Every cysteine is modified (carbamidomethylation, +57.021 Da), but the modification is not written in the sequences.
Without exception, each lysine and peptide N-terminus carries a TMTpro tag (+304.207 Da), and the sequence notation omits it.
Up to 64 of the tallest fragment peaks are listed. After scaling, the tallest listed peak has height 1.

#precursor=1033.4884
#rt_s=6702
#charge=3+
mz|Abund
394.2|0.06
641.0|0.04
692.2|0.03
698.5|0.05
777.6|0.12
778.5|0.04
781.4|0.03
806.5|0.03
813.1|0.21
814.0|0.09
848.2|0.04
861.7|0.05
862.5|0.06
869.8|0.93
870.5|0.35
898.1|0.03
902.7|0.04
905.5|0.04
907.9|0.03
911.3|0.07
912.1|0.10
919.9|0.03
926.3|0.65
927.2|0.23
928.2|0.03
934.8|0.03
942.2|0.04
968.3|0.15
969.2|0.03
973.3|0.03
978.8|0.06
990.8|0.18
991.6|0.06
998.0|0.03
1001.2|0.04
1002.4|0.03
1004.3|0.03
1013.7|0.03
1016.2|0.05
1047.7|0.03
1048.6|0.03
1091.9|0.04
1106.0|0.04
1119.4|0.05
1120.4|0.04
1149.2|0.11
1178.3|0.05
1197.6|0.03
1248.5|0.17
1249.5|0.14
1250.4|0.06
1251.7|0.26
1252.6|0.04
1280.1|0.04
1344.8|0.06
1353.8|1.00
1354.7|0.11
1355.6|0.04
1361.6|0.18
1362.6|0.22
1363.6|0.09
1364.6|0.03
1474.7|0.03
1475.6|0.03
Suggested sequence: AELRPDFFDSAAIIEDDSGFGM[Oxidation]PMF [80%]; or AELRPDFFDSAAIIEDDSGFGMPM[Oxidation]F [20%]
Localization is not certain.
Protein: Cohesin subunit SA-1 (STAG1, Q8WVM7); Position in protein: 1234-1258
Identified fragments under the best match: 869.8 (b13++), 926.3 (b14++), 813.1 (b12++), 990.8 (b15++), 1361.6 (y12), 1248.5 (y11), 1249.5 (y11 isotope), 777.6 (b11++), 1149.2 (b18++), 394.2 (y3), 698.5 (b9++), 1119.4 (y10), 641.0 (b8++), 1004.3 (y9), 1474.7 (y13)

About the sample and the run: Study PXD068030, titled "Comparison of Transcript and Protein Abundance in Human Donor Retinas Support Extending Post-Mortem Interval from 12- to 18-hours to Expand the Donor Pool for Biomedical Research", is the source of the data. Source species: Homo sapiens. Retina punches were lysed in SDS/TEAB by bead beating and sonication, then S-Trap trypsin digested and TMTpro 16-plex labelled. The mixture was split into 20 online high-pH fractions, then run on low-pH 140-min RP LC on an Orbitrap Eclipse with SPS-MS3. The sample: material: retina (macular punch inferior to fovea); mixed in multiplex: post-mortem interval 12 h and 18 h, 7 donors; fraction: high pH fraction 23% acetonitrile. Proteolysis was carried out with trypsin. Spectra were acquired by CID fragmentation; the instrument was Orbitrap Eclipse. Expect fragment mass errors of up to 0.5 m/z.